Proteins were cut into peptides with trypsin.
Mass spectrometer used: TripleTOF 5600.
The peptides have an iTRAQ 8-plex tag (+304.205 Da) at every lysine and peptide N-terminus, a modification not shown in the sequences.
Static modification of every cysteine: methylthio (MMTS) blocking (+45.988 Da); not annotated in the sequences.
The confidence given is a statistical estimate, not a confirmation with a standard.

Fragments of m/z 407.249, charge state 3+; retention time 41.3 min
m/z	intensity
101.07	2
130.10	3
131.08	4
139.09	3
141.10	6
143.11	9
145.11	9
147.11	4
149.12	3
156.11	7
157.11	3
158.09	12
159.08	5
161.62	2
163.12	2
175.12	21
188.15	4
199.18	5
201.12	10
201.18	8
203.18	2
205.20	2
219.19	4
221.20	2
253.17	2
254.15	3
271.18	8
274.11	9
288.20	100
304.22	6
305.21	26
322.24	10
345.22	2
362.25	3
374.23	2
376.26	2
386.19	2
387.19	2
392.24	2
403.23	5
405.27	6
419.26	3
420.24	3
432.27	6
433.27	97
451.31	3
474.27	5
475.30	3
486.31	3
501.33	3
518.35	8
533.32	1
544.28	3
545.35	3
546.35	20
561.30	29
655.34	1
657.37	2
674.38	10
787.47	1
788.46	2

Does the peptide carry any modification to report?
No modification to report.

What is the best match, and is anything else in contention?
QILSADLR
Confidence: firm, 99%

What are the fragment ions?
  158.09 y(1)-NH3
  159.08 internal SA
  175.12 y(1)
  201.12 internal LS
  271.18 y(2)-NH3
  288.20 y(2)
  305.21 cleaved tag
  403.23 y(3)
  405.27 a(1)
  433.27 b(1)
  474.27 y(4)
  518.35 a(2)
  544.28 y(5)-NH3
  546.35 b(2)
  561.30 y(5)
  674.38 y(6)
  787.47 y(7)